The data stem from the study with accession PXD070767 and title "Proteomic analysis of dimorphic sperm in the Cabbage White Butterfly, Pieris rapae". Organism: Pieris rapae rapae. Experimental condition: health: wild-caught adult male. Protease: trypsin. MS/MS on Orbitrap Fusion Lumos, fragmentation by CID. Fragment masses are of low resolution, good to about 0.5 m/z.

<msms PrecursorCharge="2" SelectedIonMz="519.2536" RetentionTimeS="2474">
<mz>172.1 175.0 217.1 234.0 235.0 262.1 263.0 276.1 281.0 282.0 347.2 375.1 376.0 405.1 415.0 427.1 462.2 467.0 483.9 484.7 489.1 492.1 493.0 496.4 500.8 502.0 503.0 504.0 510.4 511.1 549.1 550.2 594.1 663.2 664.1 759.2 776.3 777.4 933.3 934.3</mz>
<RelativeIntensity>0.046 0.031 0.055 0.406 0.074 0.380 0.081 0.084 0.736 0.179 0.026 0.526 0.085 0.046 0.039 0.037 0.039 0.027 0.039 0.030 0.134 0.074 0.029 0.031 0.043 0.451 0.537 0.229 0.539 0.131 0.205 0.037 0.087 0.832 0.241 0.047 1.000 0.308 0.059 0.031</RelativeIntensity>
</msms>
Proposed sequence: NFINGSETR (confidence 99%)
Elemental formula: C43H68N14O16; Calculated monoisotopic mass: 1036.4938 Da; Precursor error: -1.1 ppm; Residues the ladder does not order: none
Annotation:
* 175.0 = y1
* 276.1 = y2
* 405.1 = y3
* 492.1 = y4
* 549.1 = y5
* 663.2 = y6
* 776.3 = y7
* 462.2 = y8++
* 262.1 = b2
* 375.1 = b3
* 489.1 = b4
* 759.2 = y7-NH3
* 234.0 = a2
* 347.2 = a3
* 510.4 = parent-H2O++
* 511.1 = parent-NH3++
* 376.0 = b3 M+1
* 493.0 = y4 M+1
* 550.2 = y5 M+1
* 664.1 = y6 M+1
* 777.4 = y7 M+1